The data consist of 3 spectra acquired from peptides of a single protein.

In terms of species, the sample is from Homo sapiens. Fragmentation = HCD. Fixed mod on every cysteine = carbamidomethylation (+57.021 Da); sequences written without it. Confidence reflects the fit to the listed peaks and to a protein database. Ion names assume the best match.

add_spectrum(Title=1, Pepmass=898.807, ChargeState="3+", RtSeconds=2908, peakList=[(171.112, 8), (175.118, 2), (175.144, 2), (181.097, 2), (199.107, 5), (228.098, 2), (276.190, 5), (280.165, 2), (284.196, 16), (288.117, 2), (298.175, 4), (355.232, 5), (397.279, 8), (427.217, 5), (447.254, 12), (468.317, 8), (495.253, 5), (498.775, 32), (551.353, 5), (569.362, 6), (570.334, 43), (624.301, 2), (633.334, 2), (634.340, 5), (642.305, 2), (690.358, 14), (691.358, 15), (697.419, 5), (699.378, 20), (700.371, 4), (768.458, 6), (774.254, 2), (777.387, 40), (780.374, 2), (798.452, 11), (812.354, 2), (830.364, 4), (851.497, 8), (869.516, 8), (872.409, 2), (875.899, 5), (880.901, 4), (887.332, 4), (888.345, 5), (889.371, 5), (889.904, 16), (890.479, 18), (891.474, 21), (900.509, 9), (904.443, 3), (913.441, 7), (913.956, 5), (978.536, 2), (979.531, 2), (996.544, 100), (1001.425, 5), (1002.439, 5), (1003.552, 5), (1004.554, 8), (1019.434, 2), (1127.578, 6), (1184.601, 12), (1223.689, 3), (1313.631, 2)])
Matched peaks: 175.118 is y1, 570.334 is y5, 699.378 is y6, 798.452 is y7, 996.544 is y9, 498.775 is y9++, 1127.578 is y10, 1184.601 is y11, 1313.631 is y12, 913.441 is y18++, 171.112 is b2, 284.196 is b3, 397.279 is b4, 468.317 is b5, 569.362 is b6, 697.419 is b7, 768.458 is b8, 869.516 is b9, 1223.689 is b13, 978.536 is y9-H2O, 979.531 is y9-NH3, 904.443 is y18-H2O++, 551.353 is b6-H2O, 851.497 is b9-H2O, 181.097 is TP-H2O internal, 199.107 is TP internal, 280.165 is PTV-H2O internal, 288.117 is GTE internal, 298.175 is PTV internal, 427.217 is PTVE internal
Sequence: AVLLATQATPSGLGTEGMPTVEPGLQR (0.99)

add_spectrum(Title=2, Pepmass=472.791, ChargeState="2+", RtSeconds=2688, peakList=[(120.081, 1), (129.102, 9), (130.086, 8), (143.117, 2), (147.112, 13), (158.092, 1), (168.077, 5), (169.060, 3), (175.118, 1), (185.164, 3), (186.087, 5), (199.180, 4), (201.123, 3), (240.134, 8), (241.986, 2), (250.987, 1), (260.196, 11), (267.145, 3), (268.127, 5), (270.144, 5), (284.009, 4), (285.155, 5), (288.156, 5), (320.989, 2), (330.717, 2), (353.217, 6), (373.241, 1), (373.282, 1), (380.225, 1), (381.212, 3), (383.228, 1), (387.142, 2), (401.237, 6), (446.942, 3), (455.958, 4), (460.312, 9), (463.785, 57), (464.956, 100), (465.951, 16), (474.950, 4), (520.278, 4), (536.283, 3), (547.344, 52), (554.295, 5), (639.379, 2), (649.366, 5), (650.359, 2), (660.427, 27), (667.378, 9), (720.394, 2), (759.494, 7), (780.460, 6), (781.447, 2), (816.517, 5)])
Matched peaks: 147.112 is y1, 260.196 is y2, 373.282 is y3, 460.312 is y4, 547.344 is y5, 660.427 is y6, 330.717 is y6++, 759.494 is y7, 816.517 is y8, 186.087 is b2, 285.155 is b3, 129.102 is y1-H2O, 130.086 is y1-NH3, 168.077 is b2-H2O, 169.060 is b2-NH3, 267.145 is b3-H2O, 268.127 is b3-NH3, 380.225 is b4-H2O, 381.212 is b4-NH3, 554.295 is b6-H2O, 667.378 is b7-H2O, 780.460 is b8-H2O, 781.447 is b8-NH3, 158.092 is a2, 463.785 is prec-H2O++, 201.123 is IS internal, 270.144 is ISS-H2O internal, 288.156 is ISS internal, 401.237 is ISSL internal
Sequence: QGVISSLLK (0.99)

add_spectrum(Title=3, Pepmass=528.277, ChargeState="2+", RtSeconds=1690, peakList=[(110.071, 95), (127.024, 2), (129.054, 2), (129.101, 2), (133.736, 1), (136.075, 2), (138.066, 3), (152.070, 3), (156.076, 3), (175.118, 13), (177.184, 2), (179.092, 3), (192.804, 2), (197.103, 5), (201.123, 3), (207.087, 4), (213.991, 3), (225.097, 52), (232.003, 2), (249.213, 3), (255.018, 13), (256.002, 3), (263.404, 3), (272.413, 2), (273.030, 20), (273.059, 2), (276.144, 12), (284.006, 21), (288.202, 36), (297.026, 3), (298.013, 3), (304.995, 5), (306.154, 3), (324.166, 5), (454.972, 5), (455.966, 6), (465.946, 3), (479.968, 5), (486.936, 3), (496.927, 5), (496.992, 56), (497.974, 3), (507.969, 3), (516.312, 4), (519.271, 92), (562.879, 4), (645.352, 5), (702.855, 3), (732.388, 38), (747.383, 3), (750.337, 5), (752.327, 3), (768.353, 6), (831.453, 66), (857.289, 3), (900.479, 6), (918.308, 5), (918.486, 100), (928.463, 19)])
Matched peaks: 175.118 is y1, 288.202 is y2, 516.312 is y4, 645.352 is y5, 732.388 is y6, 831.453 is y7, 918.486 is y8, 225.097 is b2, 324.166 is b3, 768.353 is b7, 900.479 is y8-H2O, 207.087 is b2-H2O, 306.154 is b3-H2O, 750.337 is b7-H2O, 197.103 is a2, 519.271 is prec-H2O++, 110.071 is immonium H
Sequence: HSVSEVELR (0.99)

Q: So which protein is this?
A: Putative RNA-binding protein 15B (RBM15B, Q8NDT2).

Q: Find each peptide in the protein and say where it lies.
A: HSVSEVELR (346-354), QGVISSLLK (744-752), AVLLATQATPSGLGTEGMPTVEPGLQR (792-818).

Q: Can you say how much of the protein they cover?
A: 5% (45 of 890 residues).